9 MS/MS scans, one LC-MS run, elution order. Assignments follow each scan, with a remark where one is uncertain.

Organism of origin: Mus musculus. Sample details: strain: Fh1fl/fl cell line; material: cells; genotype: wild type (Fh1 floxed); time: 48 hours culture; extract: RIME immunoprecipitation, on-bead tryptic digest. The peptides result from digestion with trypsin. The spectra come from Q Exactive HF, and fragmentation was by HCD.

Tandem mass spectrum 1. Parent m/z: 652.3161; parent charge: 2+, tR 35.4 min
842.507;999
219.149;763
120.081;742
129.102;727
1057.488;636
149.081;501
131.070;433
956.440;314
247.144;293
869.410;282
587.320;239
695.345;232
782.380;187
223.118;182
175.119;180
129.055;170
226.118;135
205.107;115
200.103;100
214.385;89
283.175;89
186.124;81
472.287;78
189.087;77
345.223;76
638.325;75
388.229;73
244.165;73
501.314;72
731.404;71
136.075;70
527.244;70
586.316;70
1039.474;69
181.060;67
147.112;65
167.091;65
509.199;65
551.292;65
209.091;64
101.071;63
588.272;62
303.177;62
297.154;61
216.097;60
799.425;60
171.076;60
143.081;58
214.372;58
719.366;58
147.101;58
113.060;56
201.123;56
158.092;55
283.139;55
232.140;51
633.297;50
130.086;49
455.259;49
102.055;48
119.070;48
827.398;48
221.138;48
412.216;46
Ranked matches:
- FVTSSSGSYGGVR	99%
Monoisotopic mass: 1302.6204 Da | Mass error: -2.1 ppm | Species: Mus musculus
Peaks accounted for: 175.12 = y1, 388.23 = y4, 551.29 = y5, 638.33 = y6, 695.35 = y7, 782.38 = y8, 869.41 = y9, 956.44 = y10, 1057.49 = y11, 247.14 = b2, 158.09 = y1-NH3, 1039.47 = y11-H2O, 219.15 = a2, 171.08 = internal TS-H2O, 189.09 = internal TS, 201.12 = internal VT, 120.08 = immonium F, 136.08 = immonium Y

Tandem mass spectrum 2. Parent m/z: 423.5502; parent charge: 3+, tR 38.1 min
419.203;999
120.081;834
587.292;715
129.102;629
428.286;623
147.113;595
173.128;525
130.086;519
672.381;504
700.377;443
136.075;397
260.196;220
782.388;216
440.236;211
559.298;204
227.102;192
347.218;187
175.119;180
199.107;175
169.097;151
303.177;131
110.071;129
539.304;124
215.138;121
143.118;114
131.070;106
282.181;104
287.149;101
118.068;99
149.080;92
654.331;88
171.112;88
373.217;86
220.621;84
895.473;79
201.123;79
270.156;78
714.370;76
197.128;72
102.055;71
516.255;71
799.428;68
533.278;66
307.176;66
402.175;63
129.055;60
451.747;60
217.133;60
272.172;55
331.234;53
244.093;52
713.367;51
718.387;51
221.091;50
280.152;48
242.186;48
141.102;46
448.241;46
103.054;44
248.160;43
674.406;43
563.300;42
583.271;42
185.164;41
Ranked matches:
- FPELGADVHQR	99%
Monoisotopic mass: 1267.6309 Da | Mass error: -1.7 ppm | Species: Mus musculus
Peaks accounted for: 175.12 = y1, 303.18 = y2, 440.24 = y3, 220.62 = y3(2+), 539.30 = y4, 270.16 = y4(2+), 654.33 = y5, 782.39 = y7, 895.47 = y8, 448.24 = y8(2+), 217.13 = a2, 102.06 = immonium E, 110.07 = immonium H, 120.08 = immonium F

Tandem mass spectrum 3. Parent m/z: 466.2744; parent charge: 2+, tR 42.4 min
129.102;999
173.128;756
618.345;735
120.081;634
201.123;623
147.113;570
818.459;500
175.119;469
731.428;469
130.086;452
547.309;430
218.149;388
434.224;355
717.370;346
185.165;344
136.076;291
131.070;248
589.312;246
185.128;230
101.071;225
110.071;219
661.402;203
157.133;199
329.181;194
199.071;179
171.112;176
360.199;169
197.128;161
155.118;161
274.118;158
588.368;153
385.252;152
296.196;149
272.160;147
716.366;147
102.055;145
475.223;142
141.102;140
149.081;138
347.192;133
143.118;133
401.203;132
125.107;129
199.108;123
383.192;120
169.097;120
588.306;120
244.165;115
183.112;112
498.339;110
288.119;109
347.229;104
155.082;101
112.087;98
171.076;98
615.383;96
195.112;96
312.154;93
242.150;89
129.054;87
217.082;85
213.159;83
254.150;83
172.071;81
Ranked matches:
- LSLALSEAK	99%
Monoisotopic mass: 930.5386 Da | Mass error: -4.7 ppm | Species: Mus musculus
Peaks accounted for: 147.11 = y1, 218.15 = y2, 347.19 = y3, 434.22 = y4, 547.31 = y5, 618.35 = y6, 731.43 = y7, 818.46 = y8, 201.12 = b2, 129.10 = y1-H2O, 130.09 = y1-NH3, 329.18 = y3-H2O, 183.11 = b2-H2O, 296.20 = b3-H2O, 173.13 = a2, 254.15 = internal SLA-H2O, 272.16 = internal SLA, 288.12 = internal SEA, 401.20 = internal ALSE, 102.06 = immonium E

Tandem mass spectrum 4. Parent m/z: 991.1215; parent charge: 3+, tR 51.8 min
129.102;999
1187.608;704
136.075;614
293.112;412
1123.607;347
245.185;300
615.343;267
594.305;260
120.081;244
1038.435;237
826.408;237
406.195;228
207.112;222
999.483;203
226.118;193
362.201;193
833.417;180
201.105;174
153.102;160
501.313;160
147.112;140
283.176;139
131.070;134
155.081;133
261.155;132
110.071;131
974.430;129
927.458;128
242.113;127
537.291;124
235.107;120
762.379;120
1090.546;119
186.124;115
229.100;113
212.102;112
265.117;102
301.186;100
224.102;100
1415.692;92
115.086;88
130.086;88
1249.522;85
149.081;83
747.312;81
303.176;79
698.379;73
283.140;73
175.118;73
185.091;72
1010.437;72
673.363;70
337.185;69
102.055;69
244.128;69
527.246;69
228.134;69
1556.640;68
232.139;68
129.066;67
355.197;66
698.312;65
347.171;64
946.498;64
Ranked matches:
- AYEQVM[Oxidation]HYPGGYGSPMPGSLAM[Oxidation]GPVTNK	90%
Monoisotopic mass: 2970.3350 Da | Mass error: +2.6 ppm | Species: Mus musculus
Peaks accounted for: 147.11 = y1, 261.16 = y2, 362.20 = y3, 615.34 = y6, 762.38 = y7, 833.42 = y8, 946.50 = y9, 1090.55 = y11, 1187.61 = y12, 594.31 = y12(2+), 1415.69 = y14, 235.11 = b2, 1038.44 = b8, 1249.52 = b11, 1556.64 = b14, 129.10 = y1-H2O, 130.09 = y1-NH3, 244.13 = y2-NH3, 698.38 = y7-CH4SO, 1123.61 = y12-CH4SO, 974.43 = b8-CH4SO, 207.11 = a2, 1010.44 = a8, 212.10 = internal PGG, 224.10 = internal GSP-H2O, 242.11 = internal GSP, 355.20 = internal PGSL, 102.06 = immonium E, 110.07 = immonium H, 136.08 = immonium Y

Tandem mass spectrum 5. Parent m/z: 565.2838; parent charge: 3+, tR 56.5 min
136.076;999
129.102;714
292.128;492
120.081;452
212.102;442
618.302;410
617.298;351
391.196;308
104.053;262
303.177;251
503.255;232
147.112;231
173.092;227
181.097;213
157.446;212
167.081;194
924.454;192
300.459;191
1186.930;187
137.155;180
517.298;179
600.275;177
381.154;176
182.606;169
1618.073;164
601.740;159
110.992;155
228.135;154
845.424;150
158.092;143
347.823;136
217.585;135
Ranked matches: unknown

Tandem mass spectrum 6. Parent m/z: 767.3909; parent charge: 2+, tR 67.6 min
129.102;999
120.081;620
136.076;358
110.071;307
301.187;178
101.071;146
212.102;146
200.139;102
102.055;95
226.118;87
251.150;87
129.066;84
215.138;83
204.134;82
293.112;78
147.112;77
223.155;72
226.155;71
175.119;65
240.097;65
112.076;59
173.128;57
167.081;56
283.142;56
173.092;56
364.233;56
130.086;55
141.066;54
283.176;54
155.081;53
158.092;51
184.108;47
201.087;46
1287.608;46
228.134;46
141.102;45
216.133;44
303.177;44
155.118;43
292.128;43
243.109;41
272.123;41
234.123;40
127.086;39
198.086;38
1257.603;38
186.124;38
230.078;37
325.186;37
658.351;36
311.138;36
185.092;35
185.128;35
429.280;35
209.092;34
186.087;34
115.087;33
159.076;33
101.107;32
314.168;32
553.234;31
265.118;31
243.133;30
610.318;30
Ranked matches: none found

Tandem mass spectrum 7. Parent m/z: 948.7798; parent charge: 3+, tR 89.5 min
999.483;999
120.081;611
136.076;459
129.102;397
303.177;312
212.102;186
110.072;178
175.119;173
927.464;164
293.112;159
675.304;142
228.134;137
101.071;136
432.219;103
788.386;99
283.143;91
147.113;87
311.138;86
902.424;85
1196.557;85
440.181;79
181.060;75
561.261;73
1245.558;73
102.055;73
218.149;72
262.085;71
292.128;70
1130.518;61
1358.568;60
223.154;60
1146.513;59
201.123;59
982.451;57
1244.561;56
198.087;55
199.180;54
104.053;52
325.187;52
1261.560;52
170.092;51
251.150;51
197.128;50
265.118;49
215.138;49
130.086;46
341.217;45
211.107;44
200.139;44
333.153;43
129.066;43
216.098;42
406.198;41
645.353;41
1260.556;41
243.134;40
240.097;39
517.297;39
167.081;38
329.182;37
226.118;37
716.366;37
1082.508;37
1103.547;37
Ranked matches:
- FNKDQQSAFYEILNM[Oxidation]PNLNEEQR	90%
Monoisotopic mass: 2843.3185 Da | Mass error: -0.3 ppm | Species: Staphylococcus aureus
Peaks accounted for: 175.12 = y1, 303.18 = y2, 432.22 = y3, 561.26 = y4, 675.30 = y5, 788.39 = y6, 902.42 = y7, 999.48 = y8, 1146.51 = y9, 1260.56 = y10, 982.45 = y8-NH3, 1196.56 = y10-CH4SO, 198.09 = internal QS-H2O, 200.14 = internal LN-CO, 212.10 = internal PN, 215.14 = internal EI-CO, 216.10 = internal QS, 228.13 = internal LN, 243.13 = internal EI, 262.09 = internal NM[Oxidation], 265.12 = internal YE-CO, 283.14 = internal FY-CO, 293.11 = internal YE, 311.14 = internal FY, 325.19 = internal PNL, 341.22 = internal ILN, 406.20 = internal YEI, 440.18 = internal FYE, 101.07 = immonium Q, 102.06 = immonium E, 104.05 = immonium M, 120.08 = immonium F, 136.08 = immonium Y, 1261.56 = y10 M+1

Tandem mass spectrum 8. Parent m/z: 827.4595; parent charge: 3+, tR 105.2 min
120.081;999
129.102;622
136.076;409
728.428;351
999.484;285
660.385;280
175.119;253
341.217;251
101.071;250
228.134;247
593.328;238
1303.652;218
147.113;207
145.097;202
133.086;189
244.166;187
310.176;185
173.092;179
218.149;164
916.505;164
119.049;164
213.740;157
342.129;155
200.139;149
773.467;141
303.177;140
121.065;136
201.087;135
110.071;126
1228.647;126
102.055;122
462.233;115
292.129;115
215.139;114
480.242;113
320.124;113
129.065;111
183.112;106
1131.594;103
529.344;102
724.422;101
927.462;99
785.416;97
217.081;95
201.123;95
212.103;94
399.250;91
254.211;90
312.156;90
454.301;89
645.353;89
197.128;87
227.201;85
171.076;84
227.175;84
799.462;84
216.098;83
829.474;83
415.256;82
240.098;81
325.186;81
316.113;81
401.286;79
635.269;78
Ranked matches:
- [Gln->pyro-Glu]-QVVSTLLINIIPEDYAPLNLSGK	90%
Monoisotopic mass: 2479.3574 Da | Mass error: -0.3 ppm | Species: Mus musculus
Peaks accounted for: 147.11 = y1, 728.43 = y7, 799.46 = y8, 1303.65 = y12, 310.18 = b3, 724.42 = b7, 129.10 = y1-H2O, 480.24 = b5-H2O, 593.33 = b6-H2O, 183.11 = a2, 101.07 = immonium Q, 102.06 = immonium E, 136.08 = immonium Y

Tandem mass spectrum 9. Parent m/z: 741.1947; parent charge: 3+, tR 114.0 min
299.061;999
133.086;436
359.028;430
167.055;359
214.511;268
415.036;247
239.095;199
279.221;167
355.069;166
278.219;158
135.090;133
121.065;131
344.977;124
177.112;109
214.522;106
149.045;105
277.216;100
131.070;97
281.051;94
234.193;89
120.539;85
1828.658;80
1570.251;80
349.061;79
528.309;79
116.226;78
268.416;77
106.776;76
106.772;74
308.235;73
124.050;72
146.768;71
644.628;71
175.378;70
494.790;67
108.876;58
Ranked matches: none found